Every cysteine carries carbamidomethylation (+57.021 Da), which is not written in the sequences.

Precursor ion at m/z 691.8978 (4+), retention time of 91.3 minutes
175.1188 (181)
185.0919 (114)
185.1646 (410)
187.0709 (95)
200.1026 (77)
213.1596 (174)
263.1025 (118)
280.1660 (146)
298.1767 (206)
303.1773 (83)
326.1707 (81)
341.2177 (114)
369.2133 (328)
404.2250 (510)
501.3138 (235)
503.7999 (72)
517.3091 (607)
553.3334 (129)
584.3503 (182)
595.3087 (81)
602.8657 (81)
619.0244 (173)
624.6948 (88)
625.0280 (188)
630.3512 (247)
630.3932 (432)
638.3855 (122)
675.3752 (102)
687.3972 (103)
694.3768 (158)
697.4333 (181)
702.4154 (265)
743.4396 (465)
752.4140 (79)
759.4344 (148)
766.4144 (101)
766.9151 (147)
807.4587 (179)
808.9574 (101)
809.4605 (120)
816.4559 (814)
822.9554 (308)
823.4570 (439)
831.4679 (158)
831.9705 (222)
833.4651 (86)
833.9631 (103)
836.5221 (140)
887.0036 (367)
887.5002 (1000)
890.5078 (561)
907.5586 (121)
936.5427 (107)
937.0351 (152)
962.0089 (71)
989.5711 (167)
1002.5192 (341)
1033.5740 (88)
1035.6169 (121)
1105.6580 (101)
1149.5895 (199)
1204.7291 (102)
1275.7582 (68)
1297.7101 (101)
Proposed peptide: VLPSIAPEVLKAVVAQFDAGELITQR (near certain, 99%)
Formula: C126H210N32O37; Theoretical neutral mass: 2763.5535 Da; Error: +3.1 ppm; Explained intensity: 47%; Bonds covered: 13 of 25; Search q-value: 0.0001; From protein: Prohibitin 1 (Phb1, P24156); Position in protein: 118-143; Order not shown by the fragments: V1-L2, P3-I5, A6-E8, V9-Q16
Ion assignments: 887.5002 = y8 | 816.4559 = y7 | 517.3091 = y4 | 404.2250 = y3 | 630.3932 = y5 | 185.1646 = a2 | 1002.5192 = y9 | 369.2133 = internal PSIA | 298.1767 = internal LPS | 1149.5895 = y10 | 175.1188 = y1 | 807.4587 = b8 | 213.1596 = b2 | 759.4344 = y6 | 280.1660 = internal LPS-H2O | 638.3855 = internal PEVLKA | 341.2177 = internal AVVA | 687.3972 = p-H2O++++ | 303.1773 = y2 | 326.1707 = internal PEV | 595.3087 = internal PSIAPE | 752.4140 = y21+++

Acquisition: Sample organism: Drosophila melanogaster. Sample conditions: material: ovary; genotype: transgenic Zucchini-TurboID; treatment: bait: Zucchini-TurboID; extract: streptavidin-enriched biotinylated peptides. The digest was prepared with trypsin. Run on Orbitrap Eclipse, fragmented with HCD.